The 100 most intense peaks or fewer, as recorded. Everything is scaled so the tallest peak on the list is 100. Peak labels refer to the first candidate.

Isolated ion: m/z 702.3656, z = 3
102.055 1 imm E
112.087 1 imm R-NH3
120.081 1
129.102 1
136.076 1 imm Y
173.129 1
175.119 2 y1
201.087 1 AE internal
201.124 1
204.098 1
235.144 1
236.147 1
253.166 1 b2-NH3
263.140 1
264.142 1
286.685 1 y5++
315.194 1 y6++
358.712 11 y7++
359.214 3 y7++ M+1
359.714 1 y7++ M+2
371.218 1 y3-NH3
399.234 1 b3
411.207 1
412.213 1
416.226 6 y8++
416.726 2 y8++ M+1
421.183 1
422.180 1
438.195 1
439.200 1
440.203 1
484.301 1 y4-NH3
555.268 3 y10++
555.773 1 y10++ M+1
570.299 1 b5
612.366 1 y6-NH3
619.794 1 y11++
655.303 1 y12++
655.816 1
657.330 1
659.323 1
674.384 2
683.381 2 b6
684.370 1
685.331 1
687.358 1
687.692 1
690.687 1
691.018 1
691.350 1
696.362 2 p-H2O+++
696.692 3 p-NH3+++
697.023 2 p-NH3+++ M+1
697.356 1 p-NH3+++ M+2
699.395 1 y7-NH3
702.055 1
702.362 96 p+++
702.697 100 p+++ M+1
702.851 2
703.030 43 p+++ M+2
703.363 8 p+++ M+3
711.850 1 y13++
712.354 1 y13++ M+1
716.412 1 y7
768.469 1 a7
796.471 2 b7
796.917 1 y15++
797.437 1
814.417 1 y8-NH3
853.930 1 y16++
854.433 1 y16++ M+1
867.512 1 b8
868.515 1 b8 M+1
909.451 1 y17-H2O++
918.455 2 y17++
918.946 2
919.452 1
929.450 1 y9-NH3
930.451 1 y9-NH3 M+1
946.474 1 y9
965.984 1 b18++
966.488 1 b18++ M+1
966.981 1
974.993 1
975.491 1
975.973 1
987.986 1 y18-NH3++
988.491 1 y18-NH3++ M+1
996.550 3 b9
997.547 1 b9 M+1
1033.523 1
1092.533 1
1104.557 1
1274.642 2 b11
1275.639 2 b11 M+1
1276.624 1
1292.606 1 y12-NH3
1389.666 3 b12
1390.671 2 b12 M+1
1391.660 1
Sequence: LRENGLIAEYDDSGAIGRR
Confidence in the match: secure, 99%
Formula: C88H145N29O31 | Precursor mass error: +4.2 ppm | Explained intensity: 92% | Cleavages seen: 14 of 18 | Source protein: Glycine--tRNA ligase (glyS, Q6M0Q7) | Protein positions: 505-523 | Measured neutral mass: 2104.075 Da

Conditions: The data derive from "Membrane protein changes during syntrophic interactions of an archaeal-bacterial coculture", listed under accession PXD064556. The study's record names Nitratidesulfovibrio vulgaris str. Hildenborough and Methanococcus maripaludis S2. Experimental condition: treatment: monoculture; material: whole cells; medium: CCMA medium, anaerobic, 37 °C; time: stationary phase. The enzyme used for digestion was trypsin. Spectra were acquired by HCD fragmentation; the instrument was Orbitrap Exploris 480.